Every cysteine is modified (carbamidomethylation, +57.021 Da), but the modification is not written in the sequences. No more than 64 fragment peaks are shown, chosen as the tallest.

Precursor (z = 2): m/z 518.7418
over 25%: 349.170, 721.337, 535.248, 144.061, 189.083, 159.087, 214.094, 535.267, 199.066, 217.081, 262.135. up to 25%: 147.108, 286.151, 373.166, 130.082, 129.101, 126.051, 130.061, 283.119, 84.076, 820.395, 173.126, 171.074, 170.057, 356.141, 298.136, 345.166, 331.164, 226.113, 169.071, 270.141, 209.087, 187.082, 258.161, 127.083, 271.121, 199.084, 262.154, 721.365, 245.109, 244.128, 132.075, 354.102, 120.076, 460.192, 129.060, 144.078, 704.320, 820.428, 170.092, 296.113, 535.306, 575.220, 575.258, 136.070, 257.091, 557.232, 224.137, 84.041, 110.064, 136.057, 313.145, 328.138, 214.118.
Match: DTVWWSDK
Confidence: almost certain, 99%
Could also be: -
Chemical formula: C48H65N11O15 | Calculated mass: 1035.4662 Da | Precursor error: +2.8 ppm | Residues whose order the peaks leave open: D1-T2, V3-W4, D7-K8
Interpreted peaks: 349.170 -> y(3)+, 535.248 -> y(4)+, 217.081 -> b(2)+, 262.135 -> y(2)+, 129.101 -> y(1)-H2O+, 820.395 -> y(6)+, 298.136 -> b(3)-H2O+, 245.109 -> y(2)-NH3+, 244.128 -> y(2)-H2O+, 460.192 -> int. WWS, 575.220 -> int. WWSD

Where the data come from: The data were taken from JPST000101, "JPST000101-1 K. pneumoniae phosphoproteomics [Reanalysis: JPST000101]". Species: Klebsiella pneumoniae. Conditions of this sample: extract: phosphopeptide enrichment. Digestion was done with trypsin. The instrument was TripleTOF 5600.